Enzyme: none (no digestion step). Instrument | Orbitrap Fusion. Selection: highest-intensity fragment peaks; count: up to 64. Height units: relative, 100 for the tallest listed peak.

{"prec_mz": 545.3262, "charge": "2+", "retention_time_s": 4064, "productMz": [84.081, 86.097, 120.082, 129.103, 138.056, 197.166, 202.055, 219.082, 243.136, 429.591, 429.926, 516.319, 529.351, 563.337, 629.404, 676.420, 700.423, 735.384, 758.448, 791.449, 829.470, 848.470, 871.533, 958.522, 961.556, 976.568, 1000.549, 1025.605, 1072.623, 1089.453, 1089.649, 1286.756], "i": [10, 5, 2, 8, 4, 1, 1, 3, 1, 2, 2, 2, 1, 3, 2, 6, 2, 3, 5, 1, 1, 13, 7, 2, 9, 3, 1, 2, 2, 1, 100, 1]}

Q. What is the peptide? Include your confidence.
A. KIGDFGLARI - 90%; or KLGDFGLARI - 10%
The sequence fits with Ile and with Leu.

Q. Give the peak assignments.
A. precursor+ at 1089.649, y8+ at 848.470, immonium K-NH3 at 84.081, y9+ at 961.556, y6+ at 676.420, immonium L/I at 86.097, immonium F at 120.082, y7+ at 791.449, y5+ at 529.351

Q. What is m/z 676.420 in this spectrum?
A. Ion y6+ is the peak at m/z 676.420: the last 6 residues (FGLARI), charge 1+.

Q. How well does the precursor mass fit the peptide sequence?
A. The theoretical value, m/z 545.3244, yields a relative error of +3.3 ppm.

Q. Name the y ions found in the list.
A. y5, y6, y7, y8 and y9.